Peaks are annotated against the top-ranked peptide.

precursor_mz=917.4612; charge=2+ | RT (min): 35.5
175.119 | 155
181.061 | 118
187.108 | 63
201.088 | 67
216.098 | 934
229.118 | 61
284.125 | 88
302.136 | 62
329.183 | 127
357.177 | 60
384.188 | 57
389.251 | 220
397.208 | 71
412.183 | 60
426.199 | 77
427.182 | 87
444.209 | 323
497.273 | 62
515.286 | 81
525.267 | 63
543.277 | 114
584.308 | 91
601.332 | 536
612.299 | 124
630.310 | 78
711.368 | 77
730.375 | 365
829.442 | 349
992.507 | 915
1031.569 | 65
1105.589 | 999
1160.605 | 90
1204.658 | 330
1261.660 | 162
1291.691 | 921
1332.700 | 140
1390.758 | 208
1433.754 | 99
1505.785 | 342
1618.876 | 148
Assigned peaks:
m/z 175.119: y1
m/z 1031.569: y6
m/z 1160.605: y7
m/z 1261.660: y8
m/z 1332.700: y9
m/z 1433.754: y10
m/z 201.088: b2
m/z 302.136: a3
Best hit: EAEATATEELK(+226.08)IFR
Conf.: 0.25
Precursor neutral mass: 1832.908 Da

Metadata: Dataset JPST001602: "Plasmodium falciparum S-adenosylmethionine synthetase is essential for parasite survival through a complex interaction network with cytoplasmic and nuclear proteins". Experimental condition: organism: Plasmodium falciparum; strain: NF54; extract: streptavidin pull-down of biotinylated proteins; method: nanoLC-MS/MS Orbitrap Exploris 480 DDA positive mode. Enzyme used for proteolysis: trypsin. Note that fragmentation was by HCD.